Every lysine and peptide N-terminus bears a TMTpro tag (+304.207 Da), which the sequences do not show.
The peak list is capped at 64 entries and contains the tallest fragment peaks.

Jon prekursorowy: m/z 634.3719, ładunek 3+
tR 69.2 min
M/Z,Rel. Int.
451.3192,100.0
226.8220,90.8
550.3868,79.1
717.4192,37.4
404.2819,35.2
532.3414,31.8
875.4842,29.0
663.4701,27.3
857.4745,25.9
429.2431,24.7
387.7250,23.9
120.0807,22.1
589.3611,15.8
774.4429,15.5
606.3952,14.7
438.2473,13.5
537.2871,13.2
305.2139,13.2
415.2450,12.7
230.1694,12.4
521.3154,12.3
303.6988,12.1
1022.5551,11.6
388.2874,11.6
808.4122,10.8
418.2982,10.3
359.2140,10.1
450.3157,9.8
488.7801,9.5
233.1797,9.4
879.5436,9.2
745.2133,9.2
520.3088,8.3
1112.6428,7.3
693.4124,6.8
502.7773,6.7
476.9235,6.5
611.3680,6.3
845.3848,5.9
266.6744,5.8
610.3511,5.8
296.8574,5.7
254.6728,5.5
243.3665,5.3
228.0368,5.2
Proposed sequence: VQGQGTFSELVK
Est. probability: 0.99
PTMs: only the fixed ones
Chemical formula: C73[13C]14H143N17[15N]4O25
Precursor mass error: +1.2 ppm
Intensity explained: 54%
Protein's organism: Bdellovibrio bacteriovorus
Residues whose order the peaks leave open: S8-E9
Assigned peaks: 451.3192 [y1], 550.3868 [y2], 663.4701 [y3], 879.5436 [y5], 404.2819 [b1], 532.3414 [b2], 589.3611 [b3], 717.4192 [b4], 774.4429 [b5], 875.4842 [b6], 1022.5551 [b7], 857.4745 [b6-18], 120.0807 [Imm-F], 305.2139 [cleaved tag]

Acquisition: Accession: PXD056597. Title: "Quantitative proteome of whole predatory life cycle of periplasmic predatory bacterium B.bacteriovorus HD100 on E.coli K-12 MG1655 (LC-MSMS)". Origin (species): Bdellovibrio bacteriovorus HD100. Conditions of this sample: strain: HD100 and K-12 MG1655; material: cell pellet; genotype: wild type; medium: Ca/HEPES buffer. Digestion of the proteins employed trypsin. MS used: Orbitrap Fusion Lumos.